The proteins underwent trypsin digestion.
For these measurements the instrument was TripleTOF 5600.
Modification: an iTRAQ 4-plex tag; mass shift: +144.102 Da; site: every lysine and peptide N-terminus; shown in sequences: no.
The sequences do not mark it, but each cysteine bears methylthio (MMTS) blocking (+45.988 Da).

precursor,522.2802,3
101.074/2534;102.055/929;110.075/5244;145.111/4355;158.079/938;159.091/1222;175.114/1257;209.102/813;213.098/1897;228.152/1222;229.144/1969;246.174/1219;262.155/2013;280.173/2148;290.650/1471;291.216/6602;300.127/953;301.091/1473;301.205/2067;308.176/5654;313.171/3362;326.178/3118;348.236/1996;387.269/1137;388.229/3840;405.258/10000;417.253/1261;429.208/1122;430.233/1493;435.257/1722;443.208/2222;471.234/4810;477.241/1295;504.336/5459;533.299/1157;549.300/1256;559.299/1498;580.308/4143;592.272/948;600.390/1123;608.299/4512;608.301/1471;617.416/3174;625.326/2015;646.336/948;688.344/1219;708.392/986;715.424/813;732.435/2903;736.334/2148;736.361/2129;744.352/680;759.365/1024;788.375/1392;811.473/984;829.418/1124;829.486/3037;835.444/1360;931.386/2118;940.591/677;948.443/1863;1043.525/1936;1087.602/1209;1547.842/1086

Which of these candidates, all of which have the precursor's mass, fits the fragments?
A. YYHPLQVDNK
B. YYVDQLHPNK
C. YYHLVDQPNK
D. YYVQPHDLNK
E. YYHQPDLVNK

E fits best. Counting the matched b and y ions gives 5 for A, 4 for B, 5 for C, 4 for D and 11 for E.

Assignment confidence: 0.99
Peak assignments: 110.075 imm(H); 145.111 intact tag; 280.173 a1; 291.216 y1; 308.176 b1; 388.229 y2-NH3; 405.258 y2; 471.234 b2; 504.336 y3; 580.308 a3; 600.390 y4-NH3; 608.299 b3; 617.416 y4; 715.424 y5-NH3; 732.435 y5; 736.361 b4; 811.473 y6-H2O; 829.486 y6; 948.443 b6; 1043.525 b7-H2O